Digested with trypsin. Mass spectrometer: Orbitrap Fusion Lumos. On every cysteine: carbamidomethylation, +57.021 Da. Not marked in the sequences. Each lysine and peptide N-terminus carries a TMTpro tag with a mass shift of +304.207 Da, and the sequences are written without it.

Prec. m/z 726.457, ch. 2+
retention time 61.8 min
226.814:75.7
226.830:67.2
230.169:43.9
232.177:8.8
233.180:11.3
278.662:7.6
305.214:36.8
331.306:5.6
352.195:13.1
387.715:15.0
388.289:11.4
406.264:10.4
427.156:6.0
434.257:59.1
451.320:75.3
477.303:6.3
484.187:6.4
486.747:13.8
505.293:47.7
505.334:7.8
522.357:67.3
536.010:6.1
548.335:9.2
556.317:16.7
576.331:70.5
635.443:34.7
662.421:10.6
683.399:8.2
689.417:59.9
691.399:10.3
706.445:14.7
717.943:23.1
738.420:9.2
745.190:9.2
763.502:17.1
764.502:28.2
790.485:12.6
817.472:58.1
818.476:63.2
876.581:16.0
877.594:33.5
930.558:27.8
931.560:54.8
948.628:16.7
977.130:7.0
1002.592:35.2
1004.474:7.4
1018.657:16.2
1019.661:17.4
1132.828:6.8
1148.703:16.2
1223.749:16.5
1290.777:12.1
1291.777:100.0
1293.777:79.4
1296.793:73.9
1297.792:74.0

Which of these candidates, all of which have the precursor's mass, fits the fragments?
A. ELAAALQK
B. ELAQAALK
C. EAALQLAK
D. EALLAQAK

Pick C, EAALQLAK. Matching b and y ions: 5 for A, 5 for B, 12 for C and 6 for D.

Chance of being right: 0.95
Labelled peaks: 451.320 is y1; 576.331 is b3; 522.357 is y2; 689.417 is b4; 434.257 is b1; 817.472 is b5; 505.293 is b2; 305.214 is cleaved tag; 635.443 is y3; 930.558 is b6; 717.943 is precursor-NH3++; 1019.661 is y7 iso1; 763.502 is y4; 1018.657 is y7; 876.581 is y5; 406.264 is a1; 548.335 is a3; 505.334 is y2-NH3; 477.303 is a2